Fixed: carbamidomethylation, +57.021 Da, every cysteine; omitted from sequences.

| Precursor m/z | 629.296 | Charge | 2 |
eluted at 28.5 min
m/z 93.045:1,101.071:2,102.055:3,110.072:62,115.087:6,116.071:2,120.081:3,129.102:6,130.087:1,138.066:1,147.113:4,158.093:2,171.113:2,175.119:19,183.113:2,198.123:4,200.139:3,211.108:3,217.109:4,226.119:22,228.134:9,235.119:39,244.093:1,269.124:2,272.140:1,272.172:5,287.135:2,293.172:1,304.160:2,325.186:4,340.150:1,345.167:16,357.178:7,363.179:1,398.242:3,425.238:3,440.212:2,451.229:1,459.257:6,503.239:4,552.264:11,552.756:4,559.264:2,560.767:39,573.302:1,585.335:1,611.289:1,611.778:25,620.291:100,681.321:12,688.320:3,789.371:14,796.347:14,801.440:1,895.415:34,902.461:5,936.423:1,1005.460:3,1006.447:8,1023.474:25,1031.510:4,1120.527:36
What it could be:
  HPQVDETFER [0.99]
Matched intensity: 77%
Backbone bonds with an ion: 8 of 9
Protein match: Heat shock protein HspQ (hspQ, A0A3G8MAT8)
Observed mass: 1256.577 Da
Order taken from the database: E6-T7
Fragment matches:
Q immonium 101.071
E immonium 102.055
H immonium 110.072
F immonium 120.081
y1-NH3 158.093
y1 175.119
PQ-CO internal 198.123
b2-H2O 217.109
PQ internal 226.119
b2 235.119
y2-NH3 287.135
y2 304.160
PQV internal 325.186
b3-H2O 345.167
b3 363.179
PQVD internal 440.212
y3 451.229
y8-H2O²⁺ 503.239
b5-H2O 559.264
y9²⁺ 560.767
p-H2O²⁺ 620.291
y5 681.321
y6 796.347
y7 895.415
b8-H2O 936.423
y8-H2O 1005.460
y8-NH3 1006.447
y8 1023.474
y9 1120.527
Probable second peptide in the scan: LNEITDNPGASK (2+, m/z 629.82): y1 147.113, b2 228.134, b3 357.178, y5 459.257, y6 573.302, y8 789.371, y9 902.461

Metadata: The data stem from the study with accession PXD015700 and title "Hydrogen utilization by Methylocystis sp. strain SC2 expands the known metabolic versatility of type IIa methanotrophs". This one is from Methylocystis hydrogenophila. Recorded for this sample: strain: SC2; material: cells. Protein digestion was performed with trypsin. The data come from Q Exactive.